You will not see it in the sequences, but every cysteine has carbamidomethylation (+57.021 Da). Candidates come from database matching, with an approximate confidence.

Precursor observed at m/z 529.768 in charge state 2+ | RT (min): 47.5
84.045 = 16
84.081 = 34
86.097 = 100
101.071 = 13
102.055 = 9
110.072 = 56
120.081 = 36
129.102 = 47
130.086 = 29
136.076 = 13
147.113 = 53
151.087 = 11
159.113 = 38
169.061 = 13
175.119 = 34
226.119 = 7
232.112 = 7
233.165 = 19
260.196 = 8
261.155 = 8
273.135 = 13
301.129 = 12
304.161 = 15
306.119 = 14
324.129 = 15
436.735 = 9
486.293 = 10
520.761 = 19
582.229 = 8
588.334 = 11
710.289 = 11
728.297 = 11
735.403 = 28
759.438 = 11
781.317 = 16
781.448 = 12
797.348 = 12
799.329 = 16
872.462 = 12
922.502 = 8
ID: (ac)-SGHFEQAIK
Chance of being right: 85%
Alternatives: another sequence or form [15%]
Modified residues: acetylation on the N-terminus
Elemental formula: C47H71N13O15
Theoretical neutral mass: 1057.5193 Da
Share of listed intensity explained: 70%
Cleavages seen: 6 of 8
Neutral mass: 1057.521 Da
Order not fixed by the main ion series: S1-G2, E5-Q6
Peak assignments:
84.045 = 16 "imm E-H2O"
84.081 = 34 "imm K-NH3"
86.097 = 100 "imm L/I"
101.071 = 13 "imm Q"
102.055 = 9 "a1"
110.072 = 56 "imm H"
120.081 = 36 "imm F"
129.102 = 47 "y1-H2O"
130.086 = 29 "y1-NH3"
136.076 = 13 "n/a"
147.113 = 53 "y1"
151.087 = 11 "n/a"
159.113 = 38 "n/a"
169.061 = 13 "b2-H2O"
175.119 = 34 "n/a"
226.119 = 7 "n/a"
232.112 = 7 "n/a"
233.165 = 19 "n/a"
260.196 = 8 "y2"
261.155 = 8 "n/a"
273.135 = 13 "n/a"
301.129 = 12 "n/a"
304.161 = 15 "n/a"
306.119 = 14 "b3-H2O"
324.129 = 15 "b3"
436.735 = 9 "y7(2+)"
486.293 = 10 "n/a"
520.761 = 19 "precursor-H2O(2+)"
582.229 = 8 "b5-H2O"
588.334 = 11 "y5"
710.289 = 11 "b6-H2O"
728.297 = 11 "b6"
735.403 = 28 "y6"
759.438 = 11 "n/a"
781.317 = 16 "n/a"
781.448 = 12 "n/a"
797.348 = 12 "n/a"
799.329 = 16 "b7"
872.462 = 12 "y7"
922.502 = 8 "n/a"

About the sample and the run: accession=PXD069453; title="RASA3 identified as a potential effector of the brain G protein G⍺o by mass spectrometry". The material is from Mus musculus. For digestion, trypsin was used. These are HCD spectra acquired on Q Exactive Plus.